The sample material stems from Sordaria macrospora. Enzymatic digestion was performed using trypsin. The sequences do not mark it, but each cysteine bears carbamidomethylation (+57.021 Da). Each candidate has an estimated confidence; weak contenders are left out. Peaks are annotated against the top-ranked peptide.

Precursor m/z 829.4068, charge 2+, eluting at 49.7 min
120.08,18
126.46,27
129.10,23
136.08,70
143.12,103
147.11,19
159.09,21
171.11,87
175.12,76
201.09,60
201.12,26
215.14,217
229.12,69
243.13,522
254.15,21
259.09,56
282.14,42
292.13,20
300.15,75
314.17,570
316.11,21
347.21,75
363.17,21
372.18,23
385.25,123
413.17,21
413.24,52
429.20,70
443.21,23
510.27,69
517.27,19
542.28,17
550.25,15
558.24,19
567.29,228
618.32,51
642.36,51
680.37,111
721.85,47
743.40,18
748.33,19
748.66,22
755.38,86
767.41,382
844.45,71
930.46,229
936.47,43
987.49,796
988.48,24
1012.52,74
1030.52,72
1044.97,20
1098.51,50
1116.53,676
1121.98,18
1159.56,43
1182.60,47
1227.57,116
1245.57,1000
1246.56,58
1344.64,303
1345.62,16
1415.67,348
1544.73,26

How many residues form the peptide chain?
Length: 15 residues.

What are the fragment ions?
175.12 y1 +R, 347.21 y3 +AT, 510.27 y4 +Y, 567.29 y5 +G, 680.37 y6 +L, 767.41 y7 +S, 930.46 y8 +Y, 987.49 y9 +G, 1116.53 y10 +E, 1245.57 y11 +E, 1344.64 y12 +V, 1415.67 y13 +A, 1544.73 y14 +E, 243.13 b2 +IE, 314.17 b3 +A, 413.24 b4 +V, 542.28 b5 +E, 1098.51 y10-H2O, 1227.57 y11-H2O, 215.14 a2, 385.25 a4, 143.12 int. AV-CO, 171.11 int. AV, 201.09 int. EA, 201.12 int. SL, 229.12 int. VE, 259.09 int. EE, 282.14 int. EAV-H2O, 292.13 int. GYA, 300.15 int. EAV, 316.11 int. EEG, 429.20 int. EAVE, 136.08 Imm-Y

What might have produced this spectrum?
IEAVEEGYSLGYATR
Assignment confidence: secure
Other possibilities: none

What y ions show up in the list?
y1, y3, y4, y5, y6, y7, y8, y9, y10, y11, y12, y13 and y14.

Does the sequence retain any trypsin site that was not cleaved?
It has none.